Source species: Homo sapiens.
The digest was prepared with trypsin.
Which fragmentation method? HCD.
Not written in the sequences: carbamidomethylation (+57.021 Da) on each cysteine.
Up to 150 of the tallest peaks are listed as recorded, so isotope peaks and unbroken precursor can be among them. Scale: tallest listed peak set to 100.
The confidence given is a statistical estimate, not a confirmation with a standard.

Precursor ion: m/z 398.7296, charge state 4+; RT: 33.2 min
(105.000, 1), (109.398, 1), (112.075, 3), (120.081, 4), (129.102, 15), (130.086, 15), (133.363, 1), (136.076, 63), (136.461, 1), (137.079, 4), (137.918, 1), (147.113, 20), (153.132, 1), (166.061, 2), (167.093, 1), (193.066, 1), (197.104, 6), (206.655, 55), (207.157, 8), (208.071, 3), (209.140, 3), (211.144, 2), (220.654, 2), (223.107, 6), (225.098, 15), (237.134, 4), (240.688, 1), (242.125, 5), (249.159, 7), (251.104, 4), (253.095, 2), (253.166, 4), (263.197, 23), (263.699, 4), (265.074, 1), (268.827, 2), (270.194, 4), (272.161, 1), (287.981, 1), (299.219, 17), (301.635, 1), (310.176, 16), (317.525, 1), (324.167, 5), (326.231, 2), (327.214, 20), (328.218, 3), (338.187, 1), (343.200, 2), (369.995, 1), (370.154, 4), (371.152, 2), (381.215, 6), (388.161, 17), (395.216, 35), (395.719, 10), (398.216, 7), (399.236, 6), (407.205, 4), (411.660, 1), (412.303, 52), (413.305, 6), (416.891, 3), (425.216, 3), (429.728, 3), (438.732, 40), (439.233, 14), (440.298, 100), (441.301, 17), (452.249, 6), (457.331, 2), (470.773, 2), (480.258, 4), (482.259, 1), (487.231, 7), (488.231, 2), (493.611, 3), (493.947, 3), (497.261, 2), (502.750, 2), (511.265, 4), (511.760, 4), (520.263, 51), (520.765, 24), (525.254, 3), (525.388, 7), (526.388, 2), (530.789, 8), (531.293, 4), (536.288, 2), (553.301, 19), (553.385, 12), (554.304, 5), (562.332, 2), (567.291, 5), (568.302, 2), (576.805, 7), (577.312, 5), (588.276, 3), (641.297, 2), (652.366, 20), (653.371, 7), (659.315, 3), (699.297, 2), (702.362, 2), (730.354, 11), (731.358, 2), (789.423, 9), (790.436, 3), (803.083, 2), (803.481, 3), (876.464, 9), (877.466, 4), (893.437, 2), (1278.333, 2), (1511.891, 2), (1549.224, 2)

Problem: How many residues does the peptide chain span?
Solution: Number of residues: 14.

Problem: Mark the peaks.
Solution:
  147.113 y1+ +K
  310.176 y2+ +Y
  381.215 y3+ +A
  452.249 y4+ +A
  553.301 y5+ +T
  652.366 y6+ +V
  789.423 y7+ +H
  395.216 y7++
  876.464 y8+ +S
  438.732 y8++
  520.263 y9++ +Y
  576.805 y10++ +I
  493.611 y13+++ +RGL
  270.194 b2+ +LR
  327.214 b3+ +G
  440.298 b4+ +L
  220.654 b4++
  553.385 b5+ +I
  803.481 b7+ +YS
  470.773 b8++ +H
  129.102 y1-H2O+
  130.086 y1-NH3+
  429.728 y8-H2O++
  511.265 y9-H2O++
  511.760 y9-NH3++
  568.302 y10-NH3++
  253.166 b2-NH3+
  299.219 a3+
  412.303 a4+
  525.388 a5+
  197.104 internal SH-CO
  209.140 internal HV-CO
  223.107 internal YS-CO
  225.098 internal SH
  237.134 internal HV
  251.104 internal YS
  272.161 internal VTA
  324.167 internal SHV
  343.200 internal VTAA
  370.154 internal YSH-H2O
  388.161 internal YSH
  425.216 internal SHVT
  487.231 internal YSHV
  136.076 imm. Y
  137.079 imm. Y isotope
  328.218 b3+ isotope
  395.719 y7++ isotope
  413.305 a4+ isotope
  439.233 y8++ isotope
  441.301 b4+ isotope
  488.231 internal YSHV isotope
  493.947 y13+++ isotope
  520.765 y9++ isotope
  526.388 a5+ isotope
  554.304 y5+ isotope
  577.312 y10++ isotope
  653.371 y6+ isotope
  877.466 y8+ isotope

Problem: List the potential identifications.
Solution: LRGLIYSHVTAAYK - 99%

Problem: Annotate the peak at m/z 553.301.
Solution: Identity of m/z 553.301: y5+ - the last 5 residues (TAAYK), charge 1+.

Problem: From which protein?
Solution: Cytoglobin (CYGB, Q8WWM9), residues 154 to 167.

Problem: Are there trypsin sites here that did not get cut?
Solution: Missed sites: 1, after R2.